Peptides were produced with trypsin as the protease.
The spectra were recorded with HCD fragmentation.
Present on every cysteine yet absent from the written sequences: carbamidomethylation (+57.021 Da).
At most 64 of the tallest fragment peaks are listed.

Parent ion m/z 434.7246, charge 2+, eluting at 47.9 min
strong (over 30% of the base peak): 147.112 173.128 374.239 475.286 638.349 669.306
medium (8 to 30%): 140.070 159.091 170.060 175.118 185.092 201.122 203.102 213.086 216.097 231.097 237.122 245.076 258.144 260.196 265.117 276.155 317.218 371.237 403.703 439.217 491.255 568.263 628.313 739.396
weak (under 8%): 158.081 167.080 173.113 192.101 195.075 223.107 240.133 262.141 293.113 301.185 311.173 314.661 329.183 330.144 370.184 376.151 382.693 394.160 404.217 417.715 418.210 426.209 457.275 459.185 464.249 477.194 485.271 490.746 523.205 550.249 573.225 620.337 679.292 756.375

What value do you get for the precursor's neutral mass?
It is 867.435 Da, since (m/z − 1.00728) × 2 gives that value.

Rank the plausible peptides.
ETYTGVAK - 0.99

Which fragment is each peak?
y5+ = 475.29, y4+ = 374.24, y6+ = 638.35, y1+ = 147.11, b2+ = 231.10, y2-NH3+ = 201.12, a2+ = 203.10, int TGV = 258.14, b2-H2O+ = 213.09, y3+ = 317.22, y7+ = 739.40, b3+ = 394.16, b4-H2O+ = 477.19, parent-NH3++ = 426.21, y6-H2O+ = 620.34, y5-H2O+ = 457.28, int TGV-H2O = 240.13, b3-H2O+ = 376.15, int TGVA = 329.18

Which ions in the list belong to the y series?
y1, y3, y4, y5, y6 and y7.

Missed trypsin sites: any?
No site was missed.

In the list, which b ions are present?
b2 and b3.

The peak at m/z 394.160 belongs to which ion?
mz=394.160; ion=b3+; description=the first 3 residues (ETY), charge 1+